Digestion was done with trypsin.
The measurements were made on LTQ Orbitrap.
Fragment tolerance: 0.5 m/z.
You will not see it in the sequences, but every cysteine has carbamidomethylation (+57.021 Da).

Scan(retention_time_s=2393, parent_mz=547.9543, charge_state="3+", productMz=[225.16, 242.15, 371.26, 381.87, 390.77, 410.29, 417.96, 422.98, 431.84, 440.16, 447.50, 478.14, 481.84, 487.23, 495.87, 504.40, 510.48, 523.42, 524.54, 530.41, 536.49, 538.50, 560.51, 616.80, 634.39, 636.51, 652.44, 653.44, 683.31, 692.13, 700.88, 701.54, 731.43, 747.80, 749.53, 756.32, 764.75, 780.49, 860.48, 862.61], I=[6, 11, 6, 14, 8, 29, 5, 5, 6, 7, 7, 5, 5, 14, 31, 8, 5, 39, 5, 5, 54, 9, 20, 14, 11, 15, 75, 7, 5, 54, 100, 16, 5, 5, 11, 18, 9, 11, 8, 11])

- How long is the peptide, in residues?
  Residue count: 13.

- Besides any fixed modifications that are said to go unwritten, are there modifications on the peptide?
  Yes, the peptide bears a heavy SILAC label on K4 and a heavy SILAC label on R13.

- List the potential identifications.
  LQEK[Label:13C(6)]EDLQELNDR[Label:13C(6)]
Match probability: 99%

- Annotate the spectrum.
  y3 = 410.29 | y4 = 523.42 | y5 = 652.44 | y6 = 780.49 | y6++ = 390.77 | y7++ = 447.50 | y10++ = 636.51 | y11++ = 700.88 | b2 = 242.15 | b3 = 371.26 | b5 = 634.39 | b6 = 749.53 | b7 = 862.61 | b7++ = 431.84 | b8++ = 495.87 | b10++ = 616.80 | y6-H2O++ = 381.87 | y11-H2O++ = 692.13 | b2-NH3 = 225.16 | b7-H2O++ = 422.98 | b9++ or y9-H2O++ = 560.51 | y4 isotope = 524.54 | y5 isotope = 653.44

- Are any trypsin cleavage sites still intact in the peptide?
  No missed cleavages.

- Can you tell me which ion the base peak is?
  Assignment for m/z 700.88: y11++, i.e. the last 11 residues (EKEDLQELNDR), charge 2+.

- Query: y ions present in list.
  y3, y4, y5, y6, y7, y10 and y11.

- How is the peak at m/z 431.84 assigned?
  m/z 431.84 is assigned as b7++, that is, the first 7 residues (LQEKEDL), charge 2+.